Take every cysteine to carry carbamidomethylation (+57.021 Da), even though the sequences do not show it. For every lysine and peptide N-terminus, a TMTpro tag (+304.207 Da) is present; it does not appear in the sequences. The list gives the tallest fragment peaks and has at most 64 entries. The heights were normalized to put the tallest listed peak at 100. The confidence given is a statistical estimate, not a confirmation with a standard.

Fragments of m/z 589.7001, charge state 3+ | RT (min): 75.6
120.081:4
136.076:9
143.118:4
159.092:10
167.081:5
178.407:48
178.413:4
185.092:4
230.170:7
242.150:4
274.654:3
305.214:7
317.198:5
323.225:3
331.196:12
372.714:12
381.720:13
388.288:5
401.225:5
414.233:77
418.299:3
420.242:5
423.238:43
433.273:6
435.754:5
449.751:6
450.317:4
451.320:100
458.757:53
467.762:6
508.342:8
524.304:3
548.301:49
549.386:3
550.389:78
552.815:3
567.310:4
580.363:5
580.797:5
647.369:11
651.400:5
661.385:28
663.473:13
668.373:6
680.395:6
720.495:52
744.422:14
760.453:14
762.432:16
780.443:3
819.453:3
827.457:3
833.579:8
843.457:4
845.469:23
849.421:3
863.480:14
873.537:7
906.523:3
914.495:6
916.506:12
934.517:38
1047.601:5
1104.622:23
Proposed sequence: QDLTTALGLVK 99%
Mods: only the fixed ones; Bonds covered: 10 of 10; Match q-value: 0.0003; Protein's organism: Homo sapiens; Observed mass: 1766.078 Da
Ions assigned: 451.320 -> y1, 550.389 -> y2, 663.473 -> y3, 720.495 -> y4, 833.579 -> y5, 433.273 -> b1, 548.301 -> b2, 661.385 -> b3, 762.432 -> b4, 863.480 -> b5, 934.517 -> b6, 1047.601 -> b7, 1104.622 -> b8, 744.422 -> b4-H2O, 845.469 -> b5-H2O, 916.506 -> b6-H2O, 906.523 -> a6, 242.150 -> internal ALG, 305.214 -> cleaved tag
Probably co-isolated: VENLLLEAEK/3 at m/z 589.36, with 580.363 -> y2, 647.369 -> b3, 651.400 -> y3, 760.453 -> b4, 780.443 -> y4, 873.537 -> b5

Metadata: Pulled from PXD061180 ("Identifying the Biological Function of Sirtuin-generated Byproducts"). Sample source (organism): Homo sapiens. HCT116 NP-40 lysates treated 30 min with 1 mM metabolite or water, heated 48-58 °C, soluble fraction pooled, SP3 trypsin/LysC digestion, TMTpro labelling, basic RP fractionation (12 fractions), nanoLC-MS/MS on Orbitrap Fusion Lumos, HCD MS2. Proteins were digested with trypsin. Spectra from Orbitrap Fusion Lumos, fragmentation method HCD.